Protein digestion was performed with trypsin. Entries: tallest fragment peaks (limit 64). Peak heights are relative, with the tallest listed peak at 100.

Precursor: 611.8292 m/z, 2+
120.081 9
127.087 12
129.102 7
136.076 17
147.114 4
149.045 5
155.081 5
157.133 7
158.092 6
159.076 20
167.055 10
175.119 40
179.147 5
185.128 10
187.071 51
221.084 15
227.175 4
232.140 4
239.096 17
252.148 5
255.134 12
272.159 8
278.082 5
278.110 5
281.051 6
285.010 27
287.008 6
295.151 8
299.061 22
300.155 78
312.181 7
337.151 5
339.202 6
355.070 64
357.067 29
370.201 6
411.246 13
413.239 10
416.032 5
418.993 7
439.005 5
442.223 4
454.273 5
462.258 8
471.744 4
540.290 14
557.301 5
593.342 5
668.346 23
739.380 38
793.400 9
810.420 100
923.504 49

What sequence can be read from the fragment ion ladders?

The precursor m/z of 611.8292 at charge 2+ translates to a neutral mass of 1221.644 Da.

y ladder (C-terminus first), start = water + proton (19.018):
y1 175.119: +156.101 = R
y2 312.181: +137.062 = H
y3 411.246: +99.065 = V
y4 540.290: +129.044 = E
y5 668.346: +128.056 = Q
y6 739.380: +71.034 = A
y7 810.420: +71.040 = A
y8 923.504: +113.084 = L/I
Remaining mass between the last y ion and MH+: 299.15 = a gap that could be L/I + W

b fragments, read from the N-terminus, starting with one proton (1.007):
b ion 187.071: +186.064 = a gap that could be W, or A + D, or E + G
b ion 300.155: +113.084 = L/I
b ion 413.239: +113.084 = L/I

What the steps support is {186.064}LLAAQEVHR; they leave the rest open. Any L could be I.

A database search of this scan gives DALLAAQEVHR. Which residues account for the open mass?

186.064: DA, 186.064 by calculation
Peptide mass: 1221.647 Da (calculated).

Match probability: 0.99
Peak labels: 157.13 -> internal AL-CO; 158.09 -> y1-NH3; 159.08 -> a2; 175.12 -> y1; 185.13 -> internal AL; 187.07 -> b2; 227.18 -> internal LL; 272.16 -> a3; 295.15 -> y2-NH3; 300.16 -> b3; 312.18 -> y2; 370.20 -> y6^2; 411.25 -> y3; 413.24 -> b4; 462.26 -> y8^2; 540.29 -> y4; 668.35 -> y5; 739.38 -> y6; 793.40 -> y7-NH3; 810.42 -> y7; 923.50 -> y8